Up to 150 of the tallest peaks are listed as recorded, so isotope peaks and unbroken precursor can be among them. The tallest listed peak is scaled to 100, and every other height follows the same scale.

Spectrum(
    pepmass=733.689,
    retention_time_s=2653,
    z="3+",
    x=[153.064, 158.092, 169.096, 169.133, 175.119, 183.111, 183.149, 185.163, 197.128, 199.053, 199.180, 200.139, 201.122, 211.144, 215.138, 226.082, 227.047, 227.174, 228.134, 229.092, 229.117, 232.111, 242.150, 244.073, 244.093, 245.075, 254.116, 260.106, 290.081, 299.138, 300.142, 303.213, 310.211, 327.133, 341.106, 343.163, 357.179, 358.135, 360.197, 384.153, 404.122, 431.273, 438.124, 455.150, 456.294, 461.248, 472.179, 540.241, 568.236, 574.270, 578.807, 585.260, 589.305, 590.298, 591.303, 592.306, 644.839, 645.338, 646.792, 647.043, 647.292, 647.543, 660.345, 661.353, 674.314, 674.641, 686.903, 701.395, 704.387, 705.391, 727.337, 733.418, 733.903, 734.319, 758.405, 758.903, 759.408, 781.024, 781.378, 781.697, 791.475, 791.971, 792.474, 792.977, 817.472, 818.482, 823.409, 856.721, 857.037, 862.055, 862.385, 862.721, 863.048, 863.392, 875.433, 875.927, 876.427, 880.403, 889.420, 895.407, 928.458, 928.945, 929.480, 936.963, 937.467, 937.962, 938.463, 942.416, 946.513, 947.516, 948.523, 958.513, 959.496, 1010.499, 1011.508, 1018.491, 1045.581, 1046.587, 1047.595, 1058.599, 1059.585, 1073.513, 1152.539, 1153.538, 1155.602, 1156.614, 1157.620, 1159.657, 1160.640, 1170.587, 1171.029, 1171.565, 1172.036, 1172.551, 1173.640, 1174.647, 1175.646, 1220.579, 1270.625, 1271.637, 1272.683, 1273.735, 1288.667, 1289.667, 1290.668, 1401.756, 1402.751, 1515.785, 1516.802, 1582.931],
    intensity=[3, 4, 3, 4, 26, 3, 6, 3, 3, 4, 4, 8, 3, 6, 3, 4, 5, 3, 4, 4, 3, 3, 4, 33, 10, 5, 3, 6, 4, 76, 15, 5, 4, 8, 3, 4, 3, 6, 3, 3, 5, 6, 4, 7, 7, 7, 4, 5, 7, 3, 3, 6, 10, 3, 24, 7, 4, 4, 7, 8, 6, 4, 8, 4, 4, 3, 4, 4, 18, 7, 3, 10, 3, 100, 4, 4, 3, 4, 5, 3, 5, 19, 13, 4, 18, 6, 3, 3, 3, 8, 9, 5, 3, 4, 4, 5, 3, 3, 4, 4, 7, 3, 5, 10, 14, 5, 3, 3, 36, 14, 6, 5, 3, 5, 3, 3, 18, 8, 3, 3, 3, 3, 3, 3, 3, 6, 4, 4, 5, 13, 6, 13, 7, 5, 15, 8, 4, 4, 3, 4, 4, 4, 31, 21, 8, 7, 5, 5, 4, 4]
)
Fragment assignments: 175.119 [y1 +R], 303.213 [y2 +K], 431.273 [y3 +Q], 591.303 [y4 +C(+57.02)], 704.387 [y5 +L], 817.472 [y6 +L], 946.513 [y7 +E], 1045.581 [y8 +V], 1173.640 [y9 +Q], 1288.667 [y10 +D], 644.839 [y10^2], 1401.756 [y11 +I], 1515.785 [y12 +N], 758.405 [y12^2], 936.963 [y16^2], 1018.491 [y17^2 +Y], 327.133 [b2 +YY], 384.153 [b3 +G], 158.092 [y1-NH3], 574.270 [y4-NH3], 929.480 [y7-NH3], 1156.614 [y9-NH3], 578.807 [y9-NH3^2], 1271.637 [y10-NH3], 928.458 [y16-NH3^2], 299.138 [a2], 199.180 [int. LL-CO], 200.139 [int. NI-CO], 201.122 [int. ID-CO], 226.082 [int. NE-H2O], 227.174 [int. LL], 228.134 [int. NI], 229.092 [int. GGN], 229.117 [int. ID], 244.093 [int. NE], 343.163 [int. NID], 357.179 [int. ENI], 358.135 [int. NEN], 300.142 [a2 isotope], 592.306 [y4 isotope], 645.338 [y10^2 isotope], 705.391 [y5 isotope], 758.903 [y12^2 isotope], 759.408 [y12^2 2nd isotope], 818.482 [y6 isotope], 937.467 [y16^2 isotope], 937.962 [y16^2 2nd isotope], 938.463 [y16^2 3rd isotope], 947.516 [y7 isotope], 948.523 [y7 2nd isotope], 1046.587 [y8 isotope], 1047.595 [y8 2nd isotope], 1157.620 [y9-NH3 isotope], 1174.647 [y9 isotope], 1175.646 [y9 2nd isotope], 1289.667 [y10 isotope], 1290.668 [y10 2nd isotope], 1402.751 [y11 isotope]
Top candidate: YYGGNENIDQVELLC(+57.02)QKR (confidence 99%)
PTMs: carbamidomethylation on C15 | Molecular formula: C94H147N27O32S | Calculated monoisotopic mass: 2198.0426 Da | Explained intensity: 49% | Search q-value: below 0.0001 | Taxon: Phaeodactylum tricornutum | Order taken from the database: G4-E6

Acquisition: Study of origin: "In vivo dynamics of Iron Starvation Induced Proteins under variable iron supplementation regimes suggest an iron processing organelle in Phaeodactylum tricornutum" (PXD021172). Material from Phaeodactylum tricornutum was analysed. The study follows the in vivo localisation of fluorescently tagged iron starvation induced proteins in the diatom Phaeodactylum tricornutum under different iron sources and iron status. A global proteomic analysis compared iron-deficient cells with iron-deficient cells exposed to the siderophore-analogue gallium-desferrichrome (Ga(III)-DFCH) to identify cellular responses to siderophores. Conditions of this sample: material: cells. The protease used was trypsin. Mass spectrometer used: Q Exactive Plus.